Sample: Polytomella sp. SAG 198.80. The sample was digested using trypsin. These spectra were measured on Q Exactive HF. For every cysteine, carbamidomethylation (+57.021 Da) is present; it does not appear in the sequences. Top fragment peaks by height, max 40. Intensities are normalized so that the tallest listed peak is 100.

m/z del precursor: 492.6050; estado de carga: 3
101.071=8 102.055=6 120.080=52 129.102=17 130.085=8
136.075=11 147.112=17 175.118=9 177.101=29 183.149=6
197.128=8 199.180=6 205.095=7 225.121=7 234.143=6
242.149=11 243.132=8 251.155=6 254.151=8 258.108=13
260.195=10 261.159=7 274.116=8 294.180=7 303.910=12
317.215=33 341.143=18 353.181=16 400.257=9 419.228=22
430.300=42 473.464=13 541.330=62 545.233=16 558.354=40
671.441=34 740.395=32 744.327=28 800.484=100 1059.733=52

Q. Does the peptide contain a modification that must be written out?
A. No, there is none to report.

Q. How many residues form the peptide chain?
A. 13 amino acid residues.

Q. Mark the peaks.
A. [(147.11, "y1"), (260.20, "y2"), (317.22, "y3"), (430.30, "y4"), (558.35, "y5"), (671.44, "y6"), (800.48, "y7"), (205.10, "b2"), (129.10, "y1-H2O"), (130.09, "y1-NH3"), (541.33, "y5-NH3"), (545.23, "b5-H2O"), (177.10, "a2"), (225.12, "internal IE-H2O"), (242.15, "internal LQ"), (243.13, "internal IE"), (258.11, "internal QE"), (101.07, "immonium Q"), (102.06, "immonium E"), (120.08, "immonium F")]

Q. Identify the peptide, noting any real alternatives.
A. GFQETIELQIGLK
Match confidence: confident, 99%
Competing matches: n/a

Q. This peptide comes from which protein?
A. Ribosomal protein (PPAR00522_LOCUS2490, A0A7S0ULK5, Polytomella parva), residues 26 to 38.

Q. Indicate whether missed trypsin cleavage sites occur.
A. It has none.

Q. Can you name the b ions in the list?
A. b2.